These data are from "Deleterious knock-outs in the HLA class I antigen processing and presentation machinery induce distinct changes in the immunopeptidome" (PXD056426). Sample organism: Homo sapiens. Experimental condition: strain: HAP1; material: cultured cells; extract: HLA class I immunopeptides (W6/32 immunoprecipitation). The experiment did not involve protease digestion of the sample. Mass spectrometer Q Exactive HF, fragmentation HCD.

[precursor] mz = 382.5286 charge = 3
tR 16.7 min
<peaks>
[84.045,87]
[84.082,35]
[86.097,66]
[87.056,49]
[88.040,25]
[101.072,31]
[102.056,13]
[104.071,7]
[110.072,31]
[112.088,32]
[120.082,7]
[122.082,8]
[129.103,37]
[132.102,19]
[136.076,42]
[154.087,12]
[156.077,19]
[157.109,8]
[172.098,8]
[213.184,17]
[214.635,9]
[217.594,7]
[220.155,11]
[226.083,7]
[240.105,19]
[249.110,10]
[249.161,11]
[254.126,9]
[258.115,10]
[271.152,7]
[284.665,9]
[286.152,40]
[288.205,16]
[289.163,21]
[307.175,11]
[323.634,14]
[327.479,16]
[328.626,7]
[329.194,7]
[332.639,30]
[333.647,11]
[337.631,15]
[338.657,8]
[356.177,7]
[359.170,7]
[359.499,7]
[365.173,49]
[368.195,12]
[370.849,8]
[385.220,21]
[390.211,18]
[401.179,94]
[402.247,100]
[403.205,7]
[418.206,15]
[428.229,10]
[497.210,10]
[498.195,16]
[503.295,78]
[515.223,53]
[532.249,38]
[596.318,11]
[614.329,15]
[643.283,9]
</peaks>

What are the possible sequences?
REDNQTNRL
Probability: 0.99
Other contenders: n/a

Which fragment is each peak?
{"132.102": "y1", "288.205": "y2", "402.247": "y3", "503.295": "y4", "286.152": "b2", "401.179": "b3", "515.223": "b4", "258.115": "b4^2", "643.283": "b5", "385.220": "y3-NH3", "614.329": "y5-NH3", "307.175": "y5-H2O^2", "497.210": "b4-H2O", "498.195": "b4-NH3", "249.110": "b4-H2O^2", "84.045": "immonium E-H2O", "86.097": "immonium L/I", "87.056": "immonium N", "88.040": "immonium D", "101.072": "immonium Q", "102.056": "immonium E", "112.088": "immonium R-NH3"}

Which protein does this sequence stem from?
Guanine nucleotide-binding protein G(s) subunit alpha isoforms short (GNAS, P63092), residues 258 to 266.

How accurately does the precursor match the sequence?
The m/z calculates to 382.5268, so the error is +4.8 ppm.

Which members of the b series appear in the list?
b2, b3, b4 and b5.